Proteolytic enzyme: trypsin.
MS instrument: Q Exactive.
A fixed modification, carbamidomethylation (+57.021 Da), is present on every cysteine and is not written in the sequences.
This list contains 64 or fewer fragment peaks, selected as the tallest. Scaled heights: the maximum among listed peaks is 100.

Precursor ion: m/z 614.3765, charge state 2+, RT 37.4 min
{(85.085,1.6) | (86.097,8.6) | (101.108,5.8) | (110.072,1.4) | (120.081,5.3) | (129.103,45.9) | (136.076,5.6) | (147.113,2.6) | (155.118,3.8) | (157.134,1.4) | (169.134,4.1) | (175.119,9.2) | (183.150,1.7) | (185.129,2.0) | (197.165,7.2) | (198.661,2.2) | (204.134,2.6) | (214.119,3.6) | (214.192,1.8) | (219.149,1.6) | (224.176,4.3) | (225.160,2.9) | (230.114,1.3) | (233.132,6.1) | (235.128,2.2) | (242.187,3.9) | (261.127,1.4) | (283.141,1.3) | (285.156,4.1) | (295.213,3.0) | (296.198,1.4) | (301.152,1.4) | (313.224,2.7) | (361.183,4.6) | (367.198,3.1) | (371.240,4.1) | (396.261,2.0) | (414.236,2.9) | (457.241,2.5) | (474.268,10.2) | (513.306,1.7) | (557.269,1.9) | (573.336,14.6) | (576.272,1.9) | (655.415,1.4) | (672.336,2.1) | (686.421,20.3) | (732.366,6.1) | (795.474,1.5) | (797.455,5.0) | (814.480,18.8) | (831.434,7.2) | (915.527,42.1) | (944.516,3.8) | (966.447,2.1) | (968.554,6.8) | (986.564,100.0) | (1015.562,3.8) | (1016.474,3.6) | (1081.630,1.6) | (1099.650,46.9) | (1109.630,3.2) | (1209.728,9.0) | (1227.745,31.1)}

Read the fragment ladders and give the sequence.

Charge 2+ and m/z 614.3765 put the neutral mass of the precursor at 1226.738 Da.

y series, C-terminal residue first, counted from water plus a proton (19.018):
y1 175.119: +156.101 = R
y 361.183: +186.064 = a gap that may be W, or A + D, or E + G (this step gives no order)
y 474.268: +113.085 = L/I
y 573.336: +99.068 = V
y 686.421: +113.085 = L/I
y 814.480: +128.059 = Q
y 915.527: +101.047 = T
y 986.564: +71.037 = A
y 1099.650: +113.086 = L/I
What remains between the final y ion and the whole peptide (MH+)? 128.10 = K

b ladder, starting at 1.007 for a proton, read from the N-terminus:
b2 242.187: +241.180 = a gap that may be K + L/I (this step gives no order)
b3 313.224: +71.037 = A
b 655.415: +342.191 = a gap that may be R + W (this step gives no order)

So far the sequence reads KLATQLVL<gap 186.064>R, with masses in place of the unread parts. Each L may be isoleucine.

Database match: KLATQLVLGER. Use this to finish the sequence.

GE accounts for the 186.064 gap (calc. 186.064).
Its calculated mass is 1226.735 Da, and the precursor gives 1226.738.

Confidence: 0.99
Matched peaks:
- Imm-L/I, 86.10
- a1, 101.11
- int. LA-CO, 157.13
- y1, 175.12
- int. LA, 185.13
- a2, 214.19
- b2-H2O, 224.18
- b2-NH3, 225.16
- int. TQ, 230.11
- b2, 242.19
- int. ATQ-H2O, 283.14
- b3-H2O, 295.21
- b3-NH3, 296.20
- int. ATQ, 301.15
- b3, 313.22
- y3, 361.18
- b4-H2O, 396.26
- int. LATQ, 414.24
- y4-NH3, 457.24
- y4, 474.27
- y5, 573.34
- b6, 655.42
- y6, 686.42
- y7-NH3, 797.46
- y7, 814.48
- y8, 915.53
- y9-H2O, 968.55
- y9, 986.56
- y10-H2O, 1081.63
- y10, 1099.65
- precursor, 1227.75
Likely co-fragmented peptide: NVAIVGVGSQER (2+, m/z 614.84): b2 214.12, b3 285.16, y5 576.27, y7 732.37, y8 831.43, y9 944.52, y10 1015.56